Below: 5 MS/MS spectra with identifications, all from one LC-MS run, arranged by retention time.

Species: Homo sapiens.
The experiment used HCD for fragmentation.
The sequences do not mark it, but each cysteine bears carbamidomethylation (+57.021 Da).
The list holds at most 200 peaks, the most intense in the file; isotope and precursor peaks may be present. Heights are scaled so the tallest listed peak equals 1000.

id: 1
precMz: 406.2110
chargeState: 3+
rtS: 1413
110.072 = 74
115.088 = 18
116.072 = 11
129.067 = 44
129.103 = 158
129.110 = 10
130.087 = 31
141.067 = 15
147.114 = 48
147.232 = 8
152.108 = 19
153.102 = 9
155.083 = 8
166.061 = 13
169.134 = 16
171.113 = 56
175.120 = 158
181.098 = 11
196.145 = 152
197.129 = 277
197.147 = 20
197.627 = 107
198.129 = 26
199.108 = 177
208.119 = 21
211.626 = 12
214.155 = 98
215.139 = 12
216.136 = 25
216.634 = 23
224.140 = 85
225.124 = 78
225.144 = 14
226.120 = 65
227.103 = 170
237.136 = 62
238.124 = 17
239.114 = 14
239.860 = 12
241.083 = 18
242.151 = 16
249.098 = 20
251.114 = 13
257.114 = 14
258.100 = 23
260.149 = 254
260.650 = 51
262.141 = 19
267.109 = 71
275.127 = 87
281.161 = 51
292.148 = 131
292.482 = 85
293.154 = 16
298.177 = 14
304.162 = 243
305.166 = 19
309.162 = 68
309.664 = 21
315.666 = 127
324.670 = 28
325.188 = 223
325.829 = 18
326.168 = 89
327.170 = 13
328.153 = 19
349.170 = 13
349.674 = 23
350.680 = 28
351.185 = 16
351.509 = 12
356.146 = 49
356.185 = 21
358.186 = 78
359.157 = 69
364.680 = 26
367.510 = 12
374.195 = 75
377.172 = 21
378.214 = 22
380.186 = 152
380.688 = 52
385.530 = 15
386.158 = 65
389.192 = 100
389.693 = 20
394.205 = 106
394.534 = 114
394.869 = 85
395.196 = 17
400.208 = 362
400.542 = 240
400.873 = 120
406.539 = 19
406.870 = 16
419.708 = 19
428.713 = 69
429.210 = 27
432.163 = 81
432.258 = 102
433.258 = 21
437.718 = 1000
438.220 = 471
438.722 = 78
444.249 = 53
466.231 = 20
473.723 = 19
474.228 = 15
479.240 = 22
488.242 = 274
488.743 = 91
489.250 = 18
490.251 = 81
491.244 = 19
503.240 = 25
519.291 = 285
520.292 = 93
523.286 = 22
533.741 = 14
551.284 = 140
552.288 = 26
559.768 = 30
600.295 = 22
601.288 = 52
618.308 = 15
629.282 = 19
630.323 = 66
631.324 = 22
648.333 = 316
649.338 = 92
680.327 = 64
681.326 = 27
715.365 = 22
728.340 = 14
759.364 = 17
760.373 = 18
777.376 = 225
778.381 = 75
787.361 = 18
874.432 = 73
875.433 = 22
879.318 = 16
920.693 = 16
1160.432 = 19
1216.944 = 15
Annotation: {"171.113": "internal-TP-CO", "175.120": "y1", "181.098": "internal-TP-H2O", "197.129": "internal-LT-H2O", "199.108": "internal-TP", "208.119": "y3-NH3^2", "214.155": "a2", "215.139": "internal-LT", "216.136": "internal-SK", "216.634": "y3^2", "224.140": "b2-H2O", "225.124": "b2-NH3", "225.144": "b2-H2O 13C", "227.103": "internal-PE", "242.151": "b2", "260.149": "y4^2", "260.650": "y4^2 13C", "292.148": "y7^3", "292.482": "y7^3 13C", "304.162": "y2", "305.166": "y2 13C", "315.666": "y5-H2O^2", "324.670": "y5^2", "325.188": "b3-H2O", "325.829": "y8^3", "328.153": "internal-TPE", "356.146": "internal-PEE", "380.186": "y6-H2O^2", "380.688": "y6-H2O^2 13C", "389.192": "y6^2", "389.693": "y6^2 13C", "400.208": "prec-H2O^3", "400.542": "prec-H2O^3 13C", "400.873": "prec-H2O^3 13C2", "428.713": "y7-H2O^2", "432.258": "y3", "433.258": "y3 13C", "437.718": "y7^2", "438.220": "y7^2 13C", "438.722": "y7^2 13C2", "479.240": "y8-H2O^2", "488.242": "y8^2", "488.743": "y8^2 13C", "489.250": "y8^2 13C2", "519.291": "y4", "520.292": "y4 13C", "551.284": "b5-H2O", "552.288": "b5-H2O 13C", "630.323": "y5-H2O", "631.324": "y5-H2O 13C", "648.333": "y5", "649.338": "y5 13C", "680.327": "b6-H2O", "681.326": "b6-H2O 13C", "759.364": "y6-H2O", "777.376": "y6", "778.381": "y6 13C", "874.432": "y7", "875.433": "y7 13C"}
Potential peptides:
1. QLTPEESKER | 0.99
Measured neutral mass: 1215.611 Da

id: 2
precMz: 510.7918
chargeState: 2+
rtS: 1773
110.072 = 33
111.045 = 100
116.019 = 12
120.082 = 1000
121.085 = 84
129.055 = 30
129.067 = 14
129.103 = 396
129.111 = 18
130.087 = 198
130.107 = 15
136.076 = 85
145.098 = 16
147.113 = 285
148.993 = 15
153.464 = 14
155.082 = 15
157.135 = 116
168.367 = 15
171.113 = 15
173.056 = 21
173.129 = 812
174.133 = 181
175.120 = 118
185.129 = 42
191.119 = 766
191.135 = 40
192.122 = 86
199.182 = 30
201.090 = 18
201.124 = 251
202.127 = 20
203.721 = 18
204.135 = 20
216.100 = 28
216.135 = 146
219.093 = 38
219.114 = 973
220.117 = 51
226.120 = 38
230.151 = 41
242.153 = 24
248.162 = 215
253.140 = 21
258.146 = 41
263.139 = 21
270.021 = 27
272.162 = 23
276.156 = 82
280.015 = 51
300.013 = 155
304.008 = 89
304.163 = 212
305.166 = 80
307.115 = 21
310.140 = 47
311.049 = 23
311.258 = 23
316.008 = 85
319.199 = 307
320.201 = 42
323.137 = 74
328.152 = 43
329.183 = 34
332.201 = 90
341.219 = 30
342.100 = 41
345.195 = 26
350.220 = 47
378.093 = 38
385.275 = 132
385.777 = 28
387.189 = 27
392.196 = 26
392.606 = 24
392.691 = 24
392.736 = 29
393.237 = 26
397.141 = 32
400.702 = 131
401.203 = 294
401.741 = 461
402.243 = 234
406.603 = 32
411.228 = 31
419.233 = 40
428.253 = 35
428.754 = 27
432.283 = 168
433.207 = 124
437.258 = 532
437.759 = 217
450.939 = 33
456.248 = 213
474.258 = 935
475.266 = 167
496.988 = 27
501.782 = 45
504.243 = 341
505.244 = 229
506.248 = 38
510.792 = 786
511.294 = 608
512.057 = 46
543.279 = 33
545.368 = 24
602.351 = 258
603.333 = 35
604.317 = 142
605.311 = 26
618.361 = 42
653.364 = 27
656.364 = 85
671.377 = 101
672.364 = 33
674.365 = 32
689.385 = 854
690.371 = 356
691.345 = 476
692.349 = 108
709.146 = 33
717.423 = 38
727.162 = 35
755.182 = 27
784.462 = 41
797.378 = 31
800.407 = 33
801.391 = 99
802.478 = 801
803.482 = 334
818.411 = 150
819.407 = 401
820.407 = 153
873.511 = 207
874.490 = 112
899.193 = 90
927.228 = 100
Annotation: {"120.082": "imm(F)", "121.085": "imm(F) 13C", "129.103": "y1-H2O", "130.087": "y1-NH3", "130.107": "y1-H2O 13C", "147.113": "y1", "157.135": "internal-AL-CO", "173.129": "internal-LS-CO", "174.133": "internal-LS-CO 13C", "185.129": "internal-AL", "191.119": "a2", "192.122": "a2 13C", "201.124": "internal-LS", "202.127": "internal-LS 13C", "216.135": "internal-SK", "219.114": "b2", "220.117": "b2 13C", "258.146": "y2-H2O", "272.162": "internal-ALS", "276.156": "y2", "310.140": "internal-PTE-H2O", "328.152": "internal-PTE", "332.201": "b3", "345.195": "y6^2", "392.736": "y7-H2O^2", "393.237": "y7-H2O^2 13C", "401.741": "y7^2", "402.243": "y7^2 13C", "419.233": "b4", "428.253": "y8-H2O^2", "428.754": "y8-H2O^2 13C", "437.258": "y8^2", "437.759": "y8^2 13C", "456.248": "y4-H2O", "474.258": "y4", "475.266": "y4 13C", "501.782": "prec-H2O^2", "510.792": "prec^2", "511.294": "prec^2 13C", "602.351": "y5", "671.377": "y6-H2O", "672.364": "y6-NH3", "689.385": "y6", "784.462": "y7-H2O", "802.478": "y7", "803.482": "y7 13C", "873.511": "y8"}
Potential peptides:
1. FALSKPTEK | 0.99
Measured neutral mass: 1019.569 Da

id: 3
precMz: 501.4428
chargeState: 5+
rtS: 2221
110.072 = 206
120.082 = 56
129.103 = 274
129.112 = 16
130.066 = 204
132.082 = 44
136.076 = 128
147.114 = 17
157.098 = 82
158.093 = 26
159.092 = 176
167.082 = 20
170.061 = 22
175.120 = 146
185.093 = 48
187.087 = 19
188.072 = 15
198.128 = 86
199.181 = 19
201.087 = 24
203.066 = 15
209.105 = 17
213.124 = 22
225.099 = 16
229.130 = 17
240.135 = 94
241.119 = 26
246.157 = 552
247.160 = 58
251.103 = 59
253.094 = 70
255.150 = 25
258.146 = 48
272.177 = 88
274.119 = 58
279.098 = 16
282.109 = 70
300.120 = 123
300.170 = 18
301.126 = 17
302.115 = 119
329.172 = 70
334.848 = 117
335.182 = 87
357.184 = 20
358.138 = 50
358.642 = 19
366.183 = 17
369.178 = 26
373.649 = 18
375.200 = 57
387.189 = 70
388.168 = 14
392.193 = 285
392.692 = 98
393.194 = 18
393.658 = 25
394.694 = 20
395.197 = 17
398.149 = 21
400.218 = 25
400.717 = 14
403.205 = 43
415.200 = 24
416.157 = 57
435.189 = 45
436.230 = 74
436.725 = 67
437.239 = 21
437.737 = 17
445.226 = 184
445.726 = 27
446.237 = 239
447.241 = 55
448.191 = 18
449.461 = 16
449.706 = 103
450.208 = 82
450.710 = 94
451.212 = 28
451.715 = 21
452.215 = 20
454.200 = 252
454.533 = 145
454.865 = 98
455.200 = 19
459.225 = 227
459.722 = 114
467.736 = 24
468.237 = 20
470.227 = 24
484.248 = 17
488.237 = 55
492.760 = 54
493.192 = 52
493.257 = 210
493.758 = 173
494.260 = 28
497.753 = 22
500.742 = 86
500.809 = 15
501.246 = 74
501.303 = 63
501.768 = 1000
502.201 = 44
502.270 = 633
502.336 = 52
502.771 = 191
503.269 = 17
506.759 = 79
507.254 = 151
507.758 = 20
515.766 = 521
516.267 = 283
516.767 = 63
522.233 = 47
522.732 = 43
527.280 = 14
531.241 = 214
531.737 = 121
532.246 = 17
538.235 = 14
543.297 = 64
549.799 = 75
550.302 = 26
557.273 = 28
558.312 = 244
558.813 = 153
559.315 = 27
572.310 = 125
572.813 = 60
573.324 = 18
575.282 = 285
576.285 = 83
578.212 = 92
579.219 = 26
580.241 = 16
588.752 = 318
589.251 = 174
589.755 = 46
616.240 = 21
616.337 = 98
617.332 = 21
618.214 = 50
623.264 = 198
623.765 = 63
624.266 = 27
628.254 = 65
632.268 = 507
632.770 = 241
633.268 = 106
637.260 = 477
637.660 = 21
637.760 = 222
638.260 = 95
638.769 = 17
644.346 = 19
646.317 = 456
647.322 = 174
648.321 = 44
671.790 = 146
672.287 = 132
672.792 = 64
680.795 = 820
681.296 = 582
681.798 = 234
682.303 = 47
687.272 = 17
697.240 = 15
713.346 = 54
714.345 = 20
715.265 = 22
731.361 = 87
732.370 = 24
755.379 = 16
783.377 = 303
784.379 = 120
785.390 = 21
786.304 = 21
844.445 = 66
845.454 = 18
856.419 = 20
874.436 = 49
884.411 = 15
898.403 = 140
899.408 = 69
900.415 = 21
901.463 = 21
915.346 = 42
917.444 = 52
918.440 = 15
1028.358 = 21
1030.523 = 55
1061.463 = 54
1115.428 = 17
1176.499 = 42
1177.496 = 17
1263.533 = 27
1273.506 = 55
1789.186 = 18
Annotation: {"110.072": "imm(H)", "136.076": "imm(Y)", "158.093": "y1-NH3", "159.092": "imm(W)", "175.120": "y1", "185.093": "b3-H2O^2", "201.087": "internal-AE", "203.066": "internal-SD", "209.105": "internal-HA", "225.099": "internal-DH-CO", "229.130": "y2-NH3", "240.135": "b2-H2O", "241.119": "b2-NH3", "246.157": "y2", "247.160": "y2 13C", "251.103": "internal-DY-CO", "253.094": "internal-DH", "258.146": "b2", "272.177": "internal-WI-CO", "274.119": "internal-DW-CO", "279.098": "internal-DY", "282.109": "internal-PSD-H2O", "300.120": "internal-PSD", "300.170": "internal-WI", "301.126": "internal-PSD 13C", "302.115": "internal-DW", "366.183": "b6^2", "369.178": "b3-H2O", "375.200": "y3", "387.189": "b3", "392.193": "y7^2", "392.692": "y7^2 13C", "393.194": "y7^2 13C2", "415.200": "internal-DWI", "416.157": "internal-YDH", "446.237": "y4", "447.241": "y4 13C", "449.706": "y8^2", "450.208": "y8^2 13C", "454.200": "y12^3", "454.533": "y12^3 13C", "454.865": "y12^3 13C2", "455.200": "y12^3 13C3", "459.225": "b7^2", "459.722": "b7^2 13C", "470.227": "b4-H2O", "488.237": "b4", "506.759": "b8-H2O^2", "507.254": "b8-NH3^2", "507.758": "b8-NH3^2 13C", "515.766": "b8^2", "516.267": "b8^2 13C", "516.767": "b8^2 13C2", "522.233": "y9-H2O^2", "522.732": "y9-H2O^2 13C", "531.241": "y9^2", "531.737": "y9^2 13C", "543.297": "internal-KDWI", "557.273": "y5-H2O", "572.310": "b9^2", "572.813": "b9^2 13C", "575.282": "y5", "576.285": "y5 13C", "578.212": "internal-PSDYD", "579.219": "internal-PSDYD 13C", "580.241": "y10-NH3^2", "588.752": "y10^2", "589.251": "y10^2 13C", "589.755": "y10^2 13C2", "616.337": "b5", "623.264": "y11-H2O^2", "623.765": "y11-H2O^2 13C", "624.266": "y11-H2O^2 13C2", "632.268": "y11^2", "632.770": "y11^2 13C", "633.268": "y11^2 13C2", "646.317": "y6", "647.322": "y6 13C", "648.321": "y6 13C2", "671.790": "y12-H2O^2", "672.287": "y12-H2O^2 13C", "672.792": "y12-H2O^2 13C2", "680.795": "y12^2", "681.296": "y12^2 13C", "681.798": "y12^2 13C2", "682.303": "y12^2 13C3", "713.346": "b6-H2O", "714.345": "b6-H2O 13C", "731.361": "b6", "732.370": "b6 13C", "783.377": "y7", "784.379": "y7 13C", "898.403": "y8", "899.408": "y8 13C", "900.415": "y8 13C2", "917.444": "b7", "918.440": "b7 13C", "1030.523": "b8", "1061.463": "y9", "1176.499": "y10", "1177.496": "y10 13C", "1263.533": "y11"}
Potential peptides:
1. KEETKDWILPSDYDHAEAEAR | 0.99
Measured neutral mass: 2502.178 Da

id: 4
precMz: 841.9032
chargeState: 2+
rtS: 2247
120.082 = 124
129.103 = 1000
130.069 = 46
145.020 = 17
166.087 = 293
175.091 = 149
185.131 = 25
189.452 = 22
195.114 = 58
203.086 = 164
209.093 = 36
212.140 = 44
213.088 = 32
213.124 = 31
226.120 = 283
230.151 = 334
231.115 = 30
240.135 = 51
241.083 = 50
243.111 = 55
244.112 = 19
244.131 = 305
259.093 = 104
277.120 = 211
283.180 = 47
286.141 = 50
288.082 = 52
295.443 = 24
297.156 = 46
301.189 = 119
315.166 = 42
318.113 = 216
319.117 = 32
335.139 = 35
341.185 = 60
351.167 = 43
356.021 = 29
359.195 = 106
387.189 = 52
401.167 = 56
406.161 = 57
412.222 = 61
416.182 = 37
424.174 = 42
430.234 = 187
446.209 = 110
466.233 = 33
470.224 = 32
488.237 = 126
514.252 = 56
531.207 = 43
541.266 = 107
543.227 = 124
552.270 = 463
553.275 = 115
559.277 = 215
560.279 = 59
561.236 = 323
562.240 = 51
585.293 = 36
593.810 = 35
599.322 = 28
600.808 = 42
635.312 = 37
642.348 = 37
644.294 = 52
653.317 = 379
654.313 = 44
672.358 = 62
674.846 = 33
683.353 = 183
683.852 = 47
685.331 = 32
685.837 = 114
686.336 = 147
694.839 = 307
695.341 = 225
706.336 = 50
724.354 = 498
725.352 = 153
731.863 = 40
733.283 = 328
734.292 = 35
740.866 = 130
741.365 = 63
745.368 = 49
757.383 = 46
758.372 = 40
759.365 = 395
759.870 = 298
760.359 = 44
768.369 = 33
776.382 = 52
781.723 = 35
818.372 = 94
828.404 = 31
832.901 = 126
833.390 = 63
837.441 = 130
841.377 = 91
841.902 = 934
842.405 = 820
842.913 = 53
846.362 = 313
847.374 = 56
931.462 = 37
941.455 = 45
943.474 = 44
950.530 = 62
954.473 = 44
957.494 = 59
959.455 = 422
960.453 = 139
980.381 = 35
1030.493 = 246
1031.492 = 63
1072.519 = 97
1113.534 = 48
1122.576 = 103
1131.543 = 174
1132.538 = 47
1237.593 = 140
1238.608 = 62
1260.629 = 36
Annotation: {"120.082": "imm(F)", "166.087": "y1", "175.091": "a2", "185.131": "internal-IA", "203.086": "b2", "212.140": "internal-TK-H2O", "230.151": "internal-TK", "241.083": "internal-EE-H2O", "244.131": "internal-DK", "259.093": "internal-EE", "277.120": "y2-H2O", "283.180": "internal-ATK-H2O", "286.141": "internal-GDL", "288.082": "internal-DGD", "301.189": "internal-ATK", "315.166": "internal-ADK", "318.113": "b3", "319.117": "b3 13C", "341.185": "internal-TKE-H2O", "359.195": "internal-TKE", "387.189": "internal-KEE", "401.167": "internal-DGDL", "406.161": "y3-H2O", "416.182": "internal-DKDG", "424.174": "y3", "430.234": "internal-ATKE", "446.209": "b4", "488.237": "internal-TKEE", "543.227": "b5-H2O", "552.270": "y4", "553.275": "y4 13C", "561.236": "b5", "562.240": "b5 13C", "635.312": "y5-H2O", "653.317": "y5", "683.353": "y12^2", "683.852": "y12^2 13C", "685.837": "b13-H2O^2", "686.336": "b13-NH3^2", "694.839": "b13^2", "695.341": "b13^2 13C", "724.354": "y6", "725.352": "y6 13C", "731.863": "y13-H2O^2", "733.283": "b7", "734.292": "b7 13C", "740.866": "y13^2", "741.365": "y13^2 13C", "759.365": "b14^2", "759.870": "b14^2 13C", "776.382": "y14^2", "832.901": "prec-H2O^2", "833.390": "prec-NH3^2", "837.441": "y7", "841.902": "prec^2", "842.405": "prec^2 13C", "842.913": "prec^2 13C2", "931.462": "a9", "950.530": "y8", "959.455": "b9", "960.453": "b9 13C", "1030.493": "b10", "1031.492": "b10 13C", "1113.534": "b11-H2O", "1122.576": "y10", "1131.543": "b11", "1132.538": "b11 13C", "1237.593": "y11"}
Potential peptides:
1. MADKDGDLIATKEEF | 0.99
Measured neutral mass: 1681.792 Da

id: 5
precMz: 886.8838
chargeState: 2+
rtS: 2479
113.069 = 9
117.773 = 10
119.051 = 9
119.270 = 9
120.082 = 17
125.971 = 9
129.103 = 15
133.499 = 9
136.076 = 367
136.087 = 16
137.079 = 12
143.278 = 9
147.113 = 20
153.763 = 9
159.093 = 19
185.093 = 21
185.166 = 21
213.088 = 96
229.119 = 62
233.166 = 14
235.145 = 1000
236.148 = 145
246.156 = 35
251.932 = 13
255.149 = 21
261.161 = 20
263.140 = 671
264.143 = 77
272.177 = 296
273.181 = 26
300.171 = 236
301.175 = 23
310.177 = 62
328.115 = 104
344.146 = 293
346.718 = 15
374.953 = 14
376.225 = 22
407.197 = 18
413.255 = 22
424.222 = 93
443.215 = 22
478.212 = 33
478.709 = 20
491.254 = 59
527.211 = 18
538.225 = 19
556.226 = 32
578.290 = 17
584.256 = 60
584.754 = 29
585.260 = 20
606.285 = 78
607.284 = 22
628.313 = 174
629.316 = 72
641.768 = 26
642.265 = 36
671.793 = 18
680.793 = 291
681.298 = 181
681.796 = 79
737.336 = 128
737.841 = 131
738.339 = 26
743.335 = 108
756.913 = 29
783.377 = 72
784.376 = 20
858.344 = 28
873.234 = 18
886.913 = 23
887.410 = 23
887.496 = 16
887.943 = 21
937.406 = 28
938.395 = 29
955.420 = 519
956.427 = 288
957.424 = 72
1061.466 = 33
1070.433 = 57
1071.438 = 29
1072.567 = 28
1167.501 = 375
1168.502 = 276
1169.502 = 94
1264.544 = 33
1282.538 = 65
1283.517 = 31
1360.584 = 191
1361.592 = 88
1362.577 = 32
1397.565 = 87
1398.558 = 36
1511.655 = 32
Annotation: {"120.082": "imm(F)", "129.103": "y1-H2O", "136.076": "imm(Y)", "137.079": "imm(Y) 13C", "147.113": "y1", "185.093": "internal-DP-CO", "213.088": "internal-DP", "229.119": "internal-LD", "235.145": "a2", "236.148": "a2 13C", "263.140": "b2", "264.143": "b2 13C", "310.177": "y2", "328.115": "internal-DDP", "344.146": "internal-LDD", "376.225": "b3", "407.197": "y3-NH3", "424.222": "y3", "443.215": "internal-VLDD", "478.212": "y8^2", "478.709": "y8^2 13C", "491.254": "b4", "527.211": "y9-NH3^2", "584.256": "y10^2", "584.754": "y10^2 13C", "585.260": "y10^2 13C2", "606.285": "b5", "607.284": "b5 13C", "628.313": "y5", "629.316": "y5 13C", "641.768": "y11^2", "642.265": "y11^2 13C", "743.335": "y6", "937.406": "y8-H2O", "938.395": "y8-NH3", "955.420": "y8", "956.427": "y8 13C", "957.424": "y8 13C2", "1070.433": "y9", "1071.438": "y9 13C", "1167.501": "y10", "1168.502": "y10 13C", "1169.502": "y10 13C2", "1282.538": "y11", "1397.565": "y12", "1398.558": "y12 13C"}
Potential peptides:
1. YVLDDPDPDDGFNYK | 0.90
Measured neutral mass: 1771.753 Da